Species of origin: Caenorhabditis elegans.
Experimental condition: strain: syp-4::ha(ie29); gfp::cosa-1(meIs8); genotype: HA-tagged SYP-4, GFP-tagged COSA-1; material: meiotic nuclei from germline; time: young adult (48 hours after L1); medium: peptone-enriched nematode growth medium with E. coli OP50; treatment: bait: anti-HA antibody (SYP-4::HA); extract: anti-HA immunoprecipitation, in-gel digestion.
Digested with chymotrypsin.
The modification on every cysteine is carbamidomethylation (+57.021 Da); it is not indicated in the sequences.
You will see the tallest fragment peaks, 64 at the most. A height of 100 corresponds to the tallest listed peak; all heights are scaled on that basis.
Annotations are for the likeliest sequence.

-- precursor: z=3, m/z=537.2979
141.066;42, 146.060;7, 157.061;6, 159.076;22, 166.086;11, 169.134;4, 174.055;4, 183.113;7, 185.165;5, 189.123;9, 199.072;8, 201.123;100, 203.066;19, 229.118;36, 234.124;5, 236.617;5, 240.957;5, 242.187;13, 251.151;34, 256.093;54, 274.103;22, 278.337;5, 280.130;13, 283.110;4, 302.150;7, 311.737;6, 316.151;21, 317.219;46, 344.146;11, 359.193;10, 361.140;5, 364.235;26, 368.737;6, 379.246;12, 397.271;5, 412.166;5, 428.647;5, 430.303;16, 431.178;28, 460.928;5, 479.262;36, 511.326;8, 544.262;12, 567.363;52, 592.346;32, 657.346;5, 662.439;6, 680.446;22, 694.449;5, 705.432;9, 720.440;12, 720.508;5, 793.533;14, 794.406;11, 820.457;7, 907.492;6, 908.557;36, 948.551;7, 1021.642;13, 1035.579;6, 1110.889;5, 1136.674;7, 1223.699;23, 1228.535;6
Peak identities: 189.123: y2 +GL | 317.219: y3 +K | 430.303: y4 +I | 567.363: y5 +H | 680.446: y6 +I | 793.533: y7 +L | 397.271: y7++ | 908.557: y8 +D | 1021.642: y9 +I | 511.326: y9++ | 1136.674: y10 +D | 1223.699: y11 +S | 159.076: b2 +GT | 274.103: b3 +D | 141.066: b2-H2O | 256.093: b3-H2O | 316.151: int DIS | 344.146: int DID | 364.235: int LIH | 379.246: int HIK | 431.178: int DISD | 479.262: int DLIH
Rank 1: GTDISDIDLIHIKGL, probability 99%
PTMs: none
Formula: C71H120N18O24
Calculated monoisotopic mass: 1608.8723 Da
Precursor mass error: -0.3 ppm
Bonds covered: 12 of 14
Species: Caenorhabditis elegans
Cleavage: one end was not made by the enzyme
Order not fixed by the main ion series: G1-T2, G14-L15